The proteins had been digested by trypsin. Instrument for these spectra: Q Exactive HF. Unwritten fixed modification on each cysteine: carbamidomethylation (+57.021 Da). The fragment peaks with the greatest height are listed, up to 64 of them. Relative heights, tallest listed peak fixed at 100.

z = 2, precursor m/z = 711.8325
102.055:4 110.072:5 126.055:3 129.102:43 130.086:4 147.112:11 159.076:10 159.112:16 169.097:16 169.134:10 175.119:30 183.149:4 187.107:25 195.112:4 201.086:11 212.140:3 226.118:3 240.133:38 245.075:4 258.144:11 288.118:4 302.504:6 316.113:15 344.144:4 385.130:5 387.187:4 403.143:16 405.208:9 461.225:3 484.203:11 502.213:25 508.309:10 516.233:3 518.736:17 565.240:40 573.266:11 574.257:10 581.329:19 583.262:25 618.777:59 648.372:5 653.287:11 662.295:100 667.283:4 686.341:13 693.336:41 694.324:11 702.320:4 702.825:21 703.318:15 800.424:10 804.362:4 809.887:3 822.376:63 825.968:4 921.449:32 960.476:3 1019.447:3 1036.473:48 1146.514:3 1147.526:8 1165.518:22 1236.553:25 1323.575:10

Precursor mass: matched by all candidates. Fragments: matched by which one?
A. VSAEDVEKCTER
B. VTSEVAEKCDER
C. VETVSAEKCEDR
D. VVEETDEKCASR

A, peptide VSAEDVEKCTER.

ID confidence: high, 99%
Fragment matches:
ion	m/z
y11++	662.295
y6	822.376
y10++	618.777
y8	1036.473
y5	693.336
y4	565.240
b3-H2O	240.133
y7	921.449
y1	175.119
y10	1236.553
b5	502.213
y9++	583.262
b2	187.107
y9	1165.518
precursor-H2O++	702.825
y8++	518.736
a2	159.112
b2-H2O	169.097
SAED internal	403.143
precursor-NH3++	703.318
AED internal	316.113
y11-H2O++	653.287
b3	258.144
AE internal	201.086
b5-H2O	484.203
y9-H2O++	574.257
SA internal	159.076
y11	1323.575
y3	405.208
SAE internal	288.118
b4	387.187
EDV internal	344.144
y6-H2O	804.362
immonium E	102.055
ED internal	245.075
y8-NH3	1019.447
y7++	461.225